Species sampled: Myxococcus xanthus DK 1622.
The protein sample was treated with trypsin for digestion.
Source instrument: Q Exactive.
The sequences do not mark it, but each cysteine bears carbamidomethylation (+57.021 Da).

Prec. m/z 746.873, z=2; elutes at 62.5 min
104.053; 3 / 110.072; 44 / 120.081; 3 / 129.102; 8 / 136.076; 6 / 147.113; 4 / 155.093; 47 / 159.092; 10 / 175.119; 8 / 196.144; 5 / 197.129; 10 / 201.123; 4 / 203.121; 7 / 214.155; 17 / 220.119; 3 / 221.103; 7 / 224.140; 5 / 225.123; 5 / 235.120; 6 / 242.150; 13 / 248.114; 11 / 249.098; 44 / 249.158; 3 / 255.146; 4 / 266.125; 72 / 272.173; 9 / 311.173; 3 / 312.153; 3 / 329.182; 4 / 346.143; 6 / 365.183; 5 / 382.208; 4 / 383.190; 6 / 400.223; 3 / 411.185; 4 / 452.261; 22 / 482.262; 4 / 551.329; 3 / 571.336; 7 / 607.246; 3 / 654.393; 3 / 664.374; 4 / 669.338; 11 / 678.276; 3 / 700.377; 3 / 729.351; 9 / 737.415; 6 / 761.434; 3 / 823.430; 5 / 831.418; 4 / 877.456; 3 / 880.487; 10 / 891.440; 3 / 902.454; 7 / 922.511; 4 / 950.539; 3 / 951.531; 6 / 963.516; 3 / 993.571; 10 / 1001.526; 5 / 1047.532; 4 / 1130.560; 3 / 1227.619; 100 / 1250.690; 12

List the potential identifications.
{"HQPEVAMEWLPR": "99%"}

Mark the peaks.
- 175.119: y1
- 272.173: y2
- 571.336: y4
- 700.377: y5
- 831.418: y6
- 902.454: y7
- 1001.526: y8
- 1130.560: y9
- 1227.619: y10
- 266.125: b2
- 255.146: y2-17
- 669.338: y11-18^2
- 248.114: b2-18
- 249.098: b2-17
- 104.053: immonium M
- 110.072: immonium H
- 159.092: immonium W

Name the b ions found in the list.
b2.

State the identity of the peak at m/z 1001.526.
What appears at m/z 1001.526 is y8, namely the last 8 residues (VAMEWLPR), charge 1+.

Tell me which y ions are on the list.
y1, y2, y4, y5, y6, y7, y8, y9 and y10.